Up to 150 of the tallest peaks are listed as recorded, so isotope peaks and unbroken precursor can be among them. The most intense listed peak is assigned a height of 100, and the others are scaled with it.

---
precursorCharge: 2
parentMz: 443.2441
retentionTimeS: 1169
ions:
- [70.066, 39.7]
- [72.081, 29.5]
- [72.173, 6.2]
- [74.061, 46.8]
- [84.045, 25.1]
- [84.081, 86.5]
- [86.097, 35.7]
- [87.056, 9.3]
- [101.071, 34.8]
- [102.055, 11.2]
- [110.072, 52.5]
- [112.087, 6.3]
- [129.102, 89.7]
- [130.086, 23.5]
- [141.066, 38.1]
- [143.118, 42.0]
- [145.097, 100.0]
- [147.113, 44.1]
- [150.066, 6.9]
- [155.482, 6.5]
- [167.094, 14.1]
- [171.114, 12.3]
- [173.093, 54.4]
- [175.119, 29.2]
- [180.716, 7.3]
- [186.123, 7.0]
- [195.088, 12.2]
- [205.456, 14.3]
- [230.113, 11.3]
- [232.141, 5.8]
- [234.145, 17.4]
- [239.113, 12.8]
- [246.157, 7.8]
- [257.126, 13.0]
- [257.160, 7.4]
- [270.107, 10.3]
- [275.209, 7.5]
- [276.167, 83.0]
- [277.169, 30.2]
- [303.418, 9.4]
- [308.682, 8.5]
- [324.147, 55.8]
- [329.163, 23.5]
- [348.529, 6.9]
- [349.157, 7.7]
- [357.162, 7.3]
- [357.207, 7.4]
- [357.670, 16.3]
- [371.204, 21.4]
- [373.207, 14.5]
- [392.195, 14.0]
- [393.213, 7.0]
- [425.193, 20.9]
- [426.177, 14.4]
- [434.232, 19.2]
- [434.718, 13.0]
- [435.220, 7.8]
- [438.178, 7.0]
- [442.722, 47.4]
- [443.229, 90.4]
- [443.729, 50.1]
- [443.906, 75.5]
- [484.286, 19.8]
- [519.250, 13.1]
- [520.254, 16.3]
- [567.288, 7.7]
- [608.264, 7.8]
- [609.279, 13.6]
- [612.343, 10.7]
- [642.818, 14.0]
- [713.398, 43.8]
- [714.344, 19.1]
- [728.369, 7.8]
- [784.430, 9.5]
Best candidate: TATQLHSK, probability 99%
Mods: none
Elemental formula: C37H64N12O13
Calculated mass: 884.4716 Da
Precursor error: +2.3 ppm
Share of listed intensity explained: 41%
Backbone bonds with an ion: 7 of 7
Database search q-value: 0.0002
Protein match: Cyclin-dependent kinase 13 (CDK13, Q14004)
Residues: 670-677
Organism: Homo sapiens
Order not shown by the fragments: none
Ion assignments: 145.097: a2, 129.102: y1-H2O, 84.081: immonium K-NH3, 173.093: b2, 110.072: immonium H, 74.061: a1, 147.113: y1, 713.398: y6, 86.097: immonium L/I, 101.071: immonium Q, 84.045: immonium Q-NH3, 130.086: y1-NH3, 371.204: y3, 484.286: y4, 434.232: precursor-H2O^2+, 234.145: y2, 612.343: y5, 784.430: y7, 357.207: y6^2+

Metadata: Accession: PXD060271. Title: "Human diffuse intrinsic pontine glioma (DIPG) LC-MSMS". The sample is from Homo sapiens. Enzyme used for proteolysis: trypsin. Instrument and fragmentation method: Q Exactive HF, HCD.